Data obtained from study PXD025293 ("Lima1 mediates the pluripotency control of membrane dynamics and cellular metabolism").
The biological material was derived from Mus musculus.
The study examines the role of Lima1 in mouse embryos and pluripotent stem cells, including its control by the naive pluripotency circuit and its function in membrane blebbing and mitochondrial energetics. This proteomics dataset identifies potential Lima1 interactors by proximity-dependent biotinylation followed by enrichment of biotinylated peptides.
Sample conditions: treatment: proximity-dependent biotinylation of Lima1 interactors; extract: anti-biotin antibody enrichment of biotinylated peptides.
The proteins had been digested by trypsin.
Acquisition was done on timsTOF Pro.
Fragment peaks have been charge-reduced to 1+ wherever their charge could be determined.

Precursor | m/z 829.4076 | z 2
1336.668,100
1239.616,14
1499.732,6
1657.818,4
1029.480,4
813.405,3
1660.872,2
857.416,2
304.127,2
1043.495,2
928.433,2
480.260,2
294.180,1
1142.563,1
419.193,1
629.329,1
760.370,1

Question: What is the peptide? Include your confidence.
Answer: ASYPPITDWFWFK, confident

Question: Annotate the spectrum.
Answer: [(294.18, "y_2"), (304.13, "b_3-H2O"), (419.19, "b_4"), (480.26, "y_3"), (629.33, "b_6"), (760.37, "internal PITDWF"), (813.41, "y_5"), (928.43, "y_6"), (1029.48, "y_7"), (1142.56, "y_8"), (1239.62, "y_9"), (1336.67, "y_10"), (1499.73, "y_11")]

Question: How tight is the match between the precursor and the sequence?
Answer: Calc. m/z 829.4061, error +1.8 ppm.